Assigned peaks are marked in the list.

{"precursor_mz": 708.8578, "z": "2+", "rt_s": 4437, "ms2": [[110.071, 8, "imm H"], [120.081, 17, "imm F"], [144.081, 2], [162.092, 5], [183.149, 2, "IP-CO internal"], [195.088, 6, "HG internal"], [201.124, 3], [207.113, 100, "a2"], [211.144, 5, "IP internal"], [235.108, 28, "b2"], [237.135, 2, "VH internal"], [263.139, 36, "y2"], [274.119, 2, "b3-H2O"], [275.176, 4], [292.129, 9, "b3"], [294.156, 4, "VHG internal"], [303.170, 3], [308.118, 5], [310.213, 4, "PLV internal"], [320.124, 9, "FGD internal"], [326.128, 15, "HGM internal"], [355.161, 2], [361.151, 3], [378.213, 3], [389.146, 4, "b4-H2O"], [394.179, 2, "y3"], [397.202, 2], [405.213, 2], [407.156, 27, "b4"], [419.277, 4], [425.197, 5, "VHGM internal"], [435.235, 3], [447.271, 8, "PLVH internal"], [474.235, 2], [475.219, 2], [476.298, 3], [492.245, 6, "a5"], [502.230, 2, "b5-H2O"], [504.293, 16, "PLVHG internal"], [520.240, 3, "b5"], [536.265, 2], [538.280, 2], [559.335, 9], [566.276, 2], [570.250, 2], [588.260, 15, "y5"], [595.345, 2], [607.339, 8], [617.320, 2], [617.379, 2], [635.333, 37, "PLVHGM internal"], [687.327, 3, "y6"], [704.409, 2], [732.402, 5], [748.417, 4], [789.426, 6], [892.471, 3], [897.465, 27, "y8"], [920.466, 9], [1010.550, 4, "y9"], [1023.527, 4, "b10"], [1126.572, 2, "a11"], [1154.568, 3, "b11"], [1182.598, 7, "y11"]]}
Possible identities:
* SFGDIPLVHGMPF (90%)
PTMs: none; Chemical formula: C67H97N15O17S; Share of listed intensity explained: 80%; Backbone bonds with an ion: 8 of 12; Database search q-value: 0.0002; Stretches of unproven order: S1-F2, P6-L7, H9-G10, P12-F13

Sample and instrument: The protease used was trypsin. Acquired with HCD fragmentation.